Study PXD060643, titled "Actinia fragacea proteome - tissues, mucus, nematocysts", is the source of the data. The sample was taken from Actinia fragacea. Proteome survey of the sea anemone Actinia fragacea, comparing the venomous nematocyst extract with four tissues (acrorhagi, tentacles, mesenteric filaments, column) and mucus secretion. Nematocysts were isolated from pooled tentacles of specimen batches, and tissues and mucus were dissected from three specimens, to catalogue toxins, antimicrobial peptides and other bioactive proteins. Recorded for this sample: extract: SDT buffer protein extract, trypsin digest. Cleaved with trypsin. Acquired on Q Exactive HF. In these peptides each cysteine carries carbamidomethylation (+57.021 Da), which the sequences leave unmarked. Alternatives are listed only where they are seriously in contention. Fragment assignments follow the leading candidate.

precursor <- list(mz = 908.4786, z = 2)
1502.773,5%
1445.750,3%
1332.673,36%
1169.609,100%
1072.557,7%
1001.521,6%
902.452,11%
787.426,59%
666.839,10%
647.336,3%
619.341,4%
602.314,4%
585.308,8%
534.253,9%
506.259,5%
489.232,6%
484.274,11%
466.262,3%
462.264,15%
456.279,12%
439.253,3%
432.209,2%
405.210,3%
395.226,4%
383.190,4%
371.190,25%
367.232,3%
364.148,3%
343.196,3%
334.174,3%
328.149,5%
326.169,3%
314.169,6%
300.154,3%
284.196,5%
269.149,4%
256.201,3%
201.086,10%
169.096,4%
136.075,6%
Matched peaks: 462.264 (y4); 787.426 (y7 +PLD); 902.452 (y8 +D); 1001.521 (y9 +V); 1072.557 (y10 +A); 1169.609 (y11 +P); 585.308 (y11++); 1332.673 (y12 +Y); 666.839 (y12++); 1445.750 (y13 +I); 1502.773 (y14 +G); 201.086 (b2 +AE); 314.169 (b3 +L); 371.190 (b4 +G); 484.274 (b5 +I); 647.336 (b6 +Y); 466.262 (b5-H2O); 343.196 (a4); 456.279 (a5); 619.341 (a6); 169.096 (internal PA); 284.196 (internal LGI); 300.154 (internal ELG); 326.169 (internal DPL); 334.174 (internal GIY); 383.190 (internal PAVD); 136.075 (immonium Y)
Assignment: AELGIYPAVDPLDSISR
Match confidence: very strong
Next best: none in contention
Mods: none
Theoretical neutral mass: 1814.9414 Da
Precursor mass error: +0.7 ppm
Share of listed intensity explained: 87%
Measured neutral mass: 1814.943 Da
Cleavage: one end was not made by the enzyme